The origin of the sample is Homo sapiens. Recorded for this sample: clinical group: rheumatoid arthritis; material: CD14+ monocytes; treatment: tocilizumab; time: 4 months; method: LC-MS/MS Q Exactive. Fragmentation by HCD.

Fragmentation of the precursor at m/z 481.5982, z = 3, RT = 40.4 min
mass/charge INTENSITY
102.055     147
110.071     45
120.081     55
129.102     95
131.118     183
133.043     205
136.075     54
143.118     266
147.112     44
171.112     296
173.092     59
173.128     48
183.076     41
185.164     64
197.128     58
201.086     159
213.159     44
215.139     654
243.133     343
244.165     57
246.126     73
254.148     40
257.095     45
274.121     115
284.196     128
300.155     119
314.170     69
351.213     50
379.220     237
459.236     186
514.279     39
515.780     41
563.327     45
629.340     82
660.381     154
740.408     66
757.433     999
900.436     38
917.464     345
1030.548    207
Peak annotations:
  147.112 y1
  244.165 y2
  563.327 y4
  660.381 y5
  757.433 y6
  379.220 y6^2+
  917.464 y7
  459.236 y7^2+
  1030.548 y8
  515.780 y8^2+
  243.133 b2
  314.170 b3
  129.102 y1-H2O
  740.408 y6-NH3
  900.436 y7-NH3
  215.139 a2
  143.118 internal AV-CO
  171.112 internal AV
  173.092 internal EA-CO
  183.076 internal EA-H2O
  185.164 internal VL-CO
  201.086 internal EA
  213.159 internal VL
  246.126 internal LC[+57.0215]-CO
  274.121 internal LC[+57.0215]
  284.196 internal AVL
  300.155 internal EAV
  351.213 internal PPR
  514.279 internal PPRY
  102.055 imm. E
  133.043 imm. C(cam)
  136.075 imm. Y
Possible peptides:
1. LEAVLC[+57.0215]PPRYPK 99%
Formula: C66H107N17O17S; Calculated monoisotopic mass: 1441.7752 Da; Mass error: -1.7 ppm; Protein: Chloride intracellular channel protein 1 (CLIC1, O00299)